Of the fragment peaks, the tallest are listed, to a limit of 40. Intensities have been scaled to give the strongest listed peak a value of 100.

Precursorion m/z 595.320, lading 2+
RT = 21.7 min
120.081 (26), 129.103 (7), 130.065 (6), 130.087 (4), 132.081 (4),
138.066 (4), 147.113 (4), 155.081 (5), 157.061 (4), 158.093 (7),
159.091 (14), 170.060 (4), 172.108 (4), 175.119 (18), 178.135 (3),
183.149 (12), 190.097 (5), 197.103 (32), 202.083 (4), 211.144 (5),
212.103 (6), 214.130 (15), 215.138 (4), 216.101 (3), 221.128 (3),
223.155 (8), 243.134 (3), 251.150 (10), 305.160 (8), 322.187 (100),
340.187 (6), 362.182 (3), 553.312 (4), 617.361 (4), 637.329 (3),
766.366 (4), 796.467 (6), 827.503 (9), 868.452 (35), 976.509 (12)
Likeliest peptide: GRPLELSDFR, high
Modifications: none
Elemental formula: C52H84N16O16
Theoretical neutral mass: 1188.6251 Da
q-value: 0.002
From protein: Lamina-associated polypeptide 2, isoforms beta/delta/epsilon/gamma (Tmpo, Q61029)
Location: 371-380
Taxon: Mus musculus
Termini: one end was not made by the enzyme
Order not shown by the fragments: G1-R2, P3-L4, L6-D8
Peak identities:
y2: 322.19
b8: 868.45
b2-NH3: 197.10
F immonium: 120.08
y1: 175.12
b2: 214.13
y8: 976.51
internal PL-CO: 183.15
y2-NH3: 305.16
y1-NH3: 158.09
internal PLE: 340.19
internal PL: 211.14
b5: 553.31
internal LE-CO: 215.14
y6: 766.37
y5: 637.33
internal LE: 243.13

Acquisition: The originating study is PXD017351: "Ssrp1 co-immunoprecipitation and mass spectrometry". The specimen is from Mus musculus. Anti-HA magnetic bead immunoprecipitation from cell lysates, SDS elution, SDS-PAGE, digestion and labelling; EASY-nLC 1200 coupled to Q Exactive HF-X; searched with Proteome Discoverer 2.2. Conditions of this sample: strain: E14 embryonic stem cells; material: cells; treatment: bait: 3HA-Ssrp1; extract: anti-HA immunoprecipitation. Protein digestion was performed with trypsin. Fragmentation mode: HCD.